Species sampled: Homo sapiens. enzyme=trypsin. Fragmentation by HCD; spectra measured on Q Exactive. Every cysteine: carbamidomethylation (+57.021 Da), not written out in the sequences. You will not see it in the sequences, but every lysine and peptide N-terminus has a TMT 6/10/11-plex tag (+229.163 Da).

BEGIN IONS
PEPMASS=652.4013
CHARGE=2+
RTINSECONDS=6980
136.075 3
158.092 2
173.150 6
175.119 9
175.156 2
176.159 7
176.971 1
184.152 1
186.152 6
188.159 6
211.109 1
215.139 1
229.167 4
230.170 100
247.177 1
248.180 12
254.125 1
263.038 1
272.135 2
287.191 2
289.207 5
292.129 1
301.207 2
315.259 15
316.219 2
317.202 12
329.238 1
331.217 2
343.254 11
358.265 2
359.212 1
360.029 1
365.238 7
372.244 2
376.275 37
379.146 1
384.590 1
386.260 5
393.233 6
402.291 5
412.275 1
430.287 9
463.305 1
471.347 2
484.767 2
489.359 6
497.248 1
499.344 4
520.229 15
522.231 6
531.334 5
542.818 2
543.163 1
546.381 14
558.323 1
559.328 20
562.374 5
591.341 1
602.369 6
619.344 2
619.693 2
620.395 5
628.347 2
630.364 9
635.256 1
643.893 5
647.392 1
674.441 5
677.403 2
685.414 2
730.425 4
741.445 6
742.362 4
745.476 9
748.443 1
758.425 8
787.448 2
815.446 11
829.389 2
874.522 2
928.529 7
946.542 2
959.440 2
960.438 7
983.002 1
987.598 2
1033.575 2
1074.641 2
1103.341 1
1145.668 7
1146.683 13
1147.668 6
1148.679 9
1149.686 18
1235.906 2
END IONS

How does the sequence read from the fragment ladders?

The precursor m/z of 652.4013 at charge 2+ translates to a neutral mass of 1302.788 Da.

Take water plus a proton (19.018) as the start and read the y series from the C-terminus:
y1 376.275: +357.257 = K(+229.16)
y2 489.359: +113.084 = L/I
y3 546.381: +57.022 = G
y4 674.441: +128.060 = Q
y5 745.476: +71.035 = A
y6 874.522: +129.046 = E
y7 987.598: +113.076 = L/I
From the last y ion to the whole peptide (MH+): 316.20 = S with the terminal +229.16

b series, N-terminal end first, starting from the mass of a proton (1.007):
b1 317.202: +316.195 = S with the terminal +229.16
b2 430.287: +113.085 = L/I
b3 559.328: +129.041 = E
b4 630.364: +71.036 = A
b5 758.425: +128.061 = Q
b6 815.446: +57.021 = G
b7 928.529: +113.083 = L/I
From the last b ion to the whole peptide (MH+, less water): 357.26 = K(+229.16)

Peptide: SLEAQGIK | calculated mass: 1302.791 Da. The ladders do not distinguish L from I.

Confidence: very strong
Fragment ions:
  230.170 cleaved tag
  289.207 a1
  317.202 b1
  358.265 y1-H2O
  376.275 y1
  402.291 a2
  412.275 b2-H2O
  430.287 b2
  471.347 y2-H2O
  489.359 y2
  531.334 a3
  546.381 y3
  559.328 b3
  602.369 a4
  630.364 b4
  643.893 prec-NH3++
  674.441 y4
  730.425 a5
  745.476 y5
  758.425 b5
  787.448 a6
  815.446 b6
  874.522 y6
  928.529 b7
  987.598 y7